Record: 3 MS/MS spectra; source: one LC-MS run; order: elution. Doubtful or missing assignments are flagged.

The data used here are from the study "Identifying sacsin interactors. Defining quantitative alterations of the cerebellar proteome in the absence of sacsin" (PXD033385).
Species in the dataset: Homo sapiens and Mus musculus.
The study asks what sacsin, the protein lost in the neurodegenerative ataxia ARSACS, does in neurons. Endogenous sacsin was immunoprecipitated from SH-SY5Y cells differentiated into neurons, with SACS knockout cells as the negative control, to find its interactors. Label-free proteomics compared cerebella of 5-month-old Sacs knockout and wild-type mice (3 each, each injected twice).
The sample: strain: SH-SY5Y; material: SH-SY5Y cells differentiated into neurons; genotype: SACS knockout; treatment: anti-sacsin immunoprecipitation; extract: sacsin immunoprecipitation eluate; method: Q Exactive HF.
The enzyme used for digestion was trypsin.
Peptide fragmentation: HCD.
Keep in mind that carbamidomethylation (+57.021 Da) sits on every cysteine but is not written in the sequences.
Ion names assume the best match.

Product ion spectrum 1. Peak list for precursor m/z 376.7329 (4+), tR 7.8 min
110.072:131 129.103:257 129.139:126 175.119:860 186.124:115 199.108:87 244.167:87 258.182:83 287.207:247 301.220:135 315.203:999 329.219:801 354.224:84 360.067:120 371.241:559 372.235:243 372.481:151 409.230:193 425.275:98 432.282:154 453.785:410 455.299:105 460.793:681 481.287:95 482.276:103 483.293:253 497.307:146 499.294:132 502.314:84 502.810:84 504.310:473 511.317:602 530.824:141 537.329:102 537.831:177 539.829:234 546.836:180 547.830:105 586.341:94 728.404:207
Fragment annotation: 129.103 y1-H2O+ | 258.182 a3+
Likeliest peptide: VVSSVLQLGNIVFK selected as M+1
Probability: 55%
Other candidates: none of these [45%]

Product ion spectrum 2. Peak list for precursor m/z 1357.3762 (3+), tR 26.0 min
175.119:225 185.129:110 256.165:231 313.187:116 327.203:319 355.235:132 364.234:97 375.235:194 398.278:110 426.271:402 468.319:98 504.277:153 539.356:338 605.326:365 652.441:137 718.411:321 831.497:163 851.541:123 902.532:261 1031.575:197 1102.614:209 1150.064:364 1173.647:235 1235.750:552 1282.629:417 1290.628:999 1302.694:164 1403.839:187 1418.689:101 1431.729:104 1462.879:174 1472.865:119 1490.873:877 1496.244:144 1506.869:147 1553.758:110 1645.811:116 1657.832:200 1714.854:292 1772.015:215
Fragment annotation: 175.119 y1+ | 185.129 b2+ | 256.165 b3+ | 313.187 internal LQA | 327.203 b4+ | 355.235 internal LLQ | 375.235 y3+ | 398.278 a5+ | 426.271 b5+ | 504.277 y4+ | 539.356 b6+ | 605.326 y5+ | 652.441 b7+ | 718.411 y6+ | 831.497 y7+ | 851.541 b9+ | 902.532 y8+ | 1031.575 y9+ | 1102.614 y10+ | 1150.064 y22++ | 1173.647 y11+ | 1235.750 b12+ | 1290.628 y25++ | 1302.694 y12+ | 1403.839 b14+ | 1431.729 y13+ | 1462.879 a15+ | 1472.865 b15-H2O+ | 1490.873 b15+ | 1496.244 y29++ | 1553.758 y30++ | 1645.811 y32++ | 1657.832 y15+ | 1714.854 y16+ | 1772.015 b18+
Likeliest peptide: ALAAVLLQALDRPASPP[+15.9949]APSGSQQGPEEEAAEALLTETVR
Probability: 35%
Other candidates: ALAAVLLQALDRPASP[+15.9949]PAPSGSQQGPEEEAAEALLTETVR [35%]; none of these [30%]
The peaks do not settle the modification site.

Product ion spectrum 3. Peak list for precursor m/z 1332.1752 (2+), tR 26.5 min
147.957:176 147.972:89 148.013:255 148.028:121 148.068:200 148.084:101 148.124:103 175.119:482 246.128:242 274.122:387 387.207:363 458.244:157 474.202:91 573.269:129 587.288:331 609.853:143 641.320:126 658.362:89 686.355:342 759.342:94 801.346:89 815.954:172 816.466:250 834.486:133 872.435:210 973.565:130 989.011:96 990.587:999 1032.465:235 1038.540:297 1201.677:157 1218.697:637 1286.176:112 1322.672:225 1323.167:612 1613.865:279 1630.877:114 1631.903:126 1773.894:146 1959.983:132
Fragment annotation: 175.119 y1+ | 246.128 a2+ | 274.122 b2+ | 387.207 b3+ | 458.244 b4+ | 587.288 b5+ | 641.320 internal PVTDLD | 658.362 y11-H2O++ | 686.355 b6+ | 815.954 y14++ | 872.435 b7+ | 973.565 y8-NH3+ | 989.011 y16++ | 990.587 y8+ | 1032.465 b8+ | 1038.540 y17++ | 1201.677 y10-NH3+ | 1218.697 y10+ | 1322.672 precursor-H2O++ | 1323.167 precursor-NH3++ | 1613.865 y14-NH3+ | 1773.894 y15-NH3+ | 1959.983 y16-NH3+
Likeliest peptide: CLIAEVWCPVTDLDSIQFALRR selected as M+1
Probability: 90%